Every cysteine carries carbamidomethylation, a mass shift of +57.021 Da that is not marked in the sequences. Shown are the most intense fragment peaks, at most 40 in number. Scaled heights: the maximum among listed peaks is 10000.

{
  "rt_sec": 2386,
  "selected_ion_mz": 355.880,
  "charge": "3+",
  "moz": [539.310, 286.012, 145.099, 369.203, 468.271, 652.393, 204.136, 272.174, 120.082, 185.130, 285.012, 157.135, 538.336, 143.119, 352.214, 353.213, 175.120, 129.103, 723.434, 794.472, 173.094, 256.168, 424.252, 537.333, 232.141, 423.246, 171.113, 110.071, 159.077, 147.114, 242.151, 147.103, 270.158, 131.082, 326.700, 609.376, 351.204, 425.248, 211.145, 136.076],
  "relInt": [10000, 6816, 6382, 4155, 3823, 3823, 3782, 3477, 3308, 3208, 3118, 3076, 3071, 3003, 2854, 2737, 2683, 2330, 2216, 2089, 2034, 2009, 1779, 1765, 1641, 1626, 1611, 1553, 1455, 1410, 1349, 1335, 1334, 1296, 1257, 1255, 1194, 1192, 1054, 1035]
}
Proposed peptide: TGIAAIAVHGR
Chance of being right: 99%
Modified residues: none | Chemical formula: C46H80N16O13 | Monoisotopic mass: 1064.6091 Da | Backbone bonds with an ion: 9 of 10 | From protein: tRNA-dihydrouridine(20) synthase [NAD(P)+]-like (DUS2, Q9NX74) | Protein positions: 175-185 | Residues the ladder does not order: T1-G2
Identified fragments: 175.120 -> y1; 232.141 -> y2; 369.203 -> y3; 468.271 -> y4; 539.310 -> y5; 270.158 -> y5^2; 652.393 -> y6; 326.700 -> y6^2; 723.434 -> y7; 794.472 -> y8; 159.077 -> b2; 131.082 -> a2; 242.151 -> int GIA; 256.168 -> int IAA; 110.071 -> immonium H

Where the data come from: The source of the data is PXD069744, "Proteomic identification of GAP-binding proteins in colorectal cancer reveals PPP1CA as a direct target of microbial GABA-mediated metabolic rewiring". The sample derives from Homo sapiens. Cleavage enzyme: trypsin. Instrument: Orbitrap Fusion Lumos; fragmentation: HCD.